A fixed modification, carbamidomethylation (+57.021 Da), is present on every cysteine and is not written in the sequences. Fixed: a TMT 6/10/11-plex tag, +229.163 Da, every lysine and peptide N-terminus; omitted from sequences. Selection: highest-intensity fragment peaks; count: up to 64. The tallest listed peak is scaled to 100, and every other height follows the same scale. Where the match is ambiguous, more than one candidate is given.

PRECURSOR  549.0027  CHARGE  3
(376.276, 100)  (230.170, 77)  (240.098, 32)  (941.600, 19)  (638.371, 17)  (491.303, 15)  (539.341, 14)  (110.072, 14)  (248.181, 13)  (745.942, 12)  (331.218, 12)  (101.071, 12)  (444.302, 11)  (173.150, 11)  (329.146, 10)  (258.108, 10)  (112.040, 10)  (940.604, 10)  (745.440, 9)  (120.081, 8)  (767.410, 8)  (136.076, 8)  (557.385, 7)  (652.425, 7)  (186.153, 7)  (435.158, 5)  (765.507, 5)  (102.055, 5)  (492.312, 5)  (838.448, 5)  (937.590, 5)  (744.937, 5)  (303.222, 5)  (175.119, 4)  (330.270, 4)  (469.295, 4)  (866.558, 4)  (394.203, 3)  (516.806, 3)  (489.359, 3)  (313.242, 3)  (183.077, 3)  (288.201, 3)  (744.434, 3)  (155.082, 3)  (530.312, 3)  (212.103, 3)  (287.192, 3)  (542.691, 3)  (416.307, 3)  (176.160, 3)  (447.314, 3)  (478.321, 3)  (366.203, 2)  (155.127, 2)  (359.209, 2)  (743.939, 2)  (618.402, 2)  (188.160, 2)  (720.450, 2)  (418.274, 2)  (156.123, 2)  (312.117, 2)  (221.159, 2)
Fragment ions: 376.28 y1 +K, 447.31 y2 +A, 359.21 b1 +E, 331.22 a1, 102.06 Imm-E, 120.08 Imm-F, 230.17 intact tag
Proposed sequence: EKFSTFAK
Confidence: 90%
Elemental formula: C69[13C]12H128N13[15N]3O19
Mass error: +0.5 ppm
Share of listed intensity explained: 36%
Backbone bonds with an ion: 3 of 7
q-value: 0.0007
Precursor neutral mass: 1643.986 Da

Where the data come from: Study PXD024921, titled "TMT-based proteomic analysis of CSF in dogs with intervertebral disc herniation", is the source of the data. Source organism: Canis lupus familiaris. The study profiles cerebrospinal fluid proteins in dogs with intervertebral disc herniation and in healthy control dogs, to find disease-related proteins and pathways. Nine affected and six healthy dogs were labelled with TMT 10-plex across two multiplexed experiments, each including a pooled internal standard. Metabolomics was done separately. Experimental condition: material: cerebrospinal fluid; multiplexed groups: intervertebral disc herniation and healthy control, with pooled internal standard. The enzyme used for digestion was trypsin. Which instrument? Q Exactive Plus.